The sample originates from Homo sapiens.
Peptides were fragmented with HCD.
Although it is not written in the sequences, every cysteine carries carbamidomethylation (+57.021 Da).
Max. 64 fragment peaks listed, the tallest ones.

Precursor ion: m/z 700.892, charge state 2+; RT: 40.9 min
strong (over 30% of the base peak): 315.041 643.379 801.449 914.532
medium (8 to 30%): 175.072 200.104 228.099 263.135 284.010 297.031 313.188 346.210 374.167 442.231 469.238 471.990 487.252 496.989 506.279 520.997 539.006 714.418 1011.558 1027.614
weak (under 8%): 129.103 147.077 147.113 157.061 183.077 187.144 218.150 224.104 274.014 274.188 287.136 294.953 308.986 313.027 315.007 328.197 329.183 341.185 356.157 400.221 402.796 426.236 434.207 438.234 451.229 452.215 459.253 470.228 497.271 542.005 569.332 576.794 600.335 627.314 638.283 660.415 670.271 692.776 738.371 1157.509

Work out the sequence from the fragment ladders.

Charge 2+ and m/z 700.892 put the neutral mass of the precursor at 1399.769 Da.

y series (read from the C-terminus; start 19.018, water plus a proton):
y1 147.113: +128.095 = K
y2 218.150: +71.037 = A
y3 346.210: +128.060 = Q
y(n) 643.379: +297.169 = a gap that this step does not resolve
y(n) 714.418: +71.039 = A
y(n) 801.449: +87.031 = S
y(n) 914.532: +113.083 = L/I
y(n) 1027.614: +113.082 = L/I
Last y -> MH+ (whole peptide): 373.16 = a gap that this step does not resolve

The b ions, taken from the N-terminus, build up from a proton (1.007):
b2 175.072: +174.065 = possibly S + S
b4 374.167: +199.095 = a gap consistent with A + Q
b5 487.252: +113.085 = L/I
b6 600.335: +113.083 = L/I

So far the sequence reads {174.065}{199.095}LLSA{297.169}QAK, with masses in place of the unread parts. Leu and Ile weigh the same, so both are written L.

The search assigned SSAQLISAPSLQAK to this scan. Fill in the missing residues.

174.065 Da is SS, whose residues add up to 174.064.
199.095 Da is AQ, whose residues add up to 199.096.
297.169 Da is PSL, whose residues add up to 297.169.
Calculated mass 1399.767 Da; observed 1399.769 Da.

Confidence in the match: 99%
Fragment annotation: 147.113 (y1) | 218.150 (y2) | 346.210 (y3) | 643.379 (y6) | 714.418 (y7) | 801.449 (y8) | 914.532 (y9) | 1027.614 (y10) | 175.072 (b2) | 374.167 (b4) | 487.252 (b5) | 600.335 (b6) | 129.103 (y1-H2O) | 328.197 (y3-H2O) | 329.183 (y3-NH3) | 569.332 (y11-H2O++) | 157.061 (b2-H2O) | 228.099 (b3-H2O) | 356.157 (b4-H2O) | 469.238 (b5-H2O) | 470.228 (b5-NH3) | 147.077 (a2) | 200.104 (internal AQ) | 287.136 (internal SAQ) | 313.188 (internal AQL) | 400.221 (internal SAQL) | 426.236 (internal PSLQ) | 497.271 (internal PSLQA)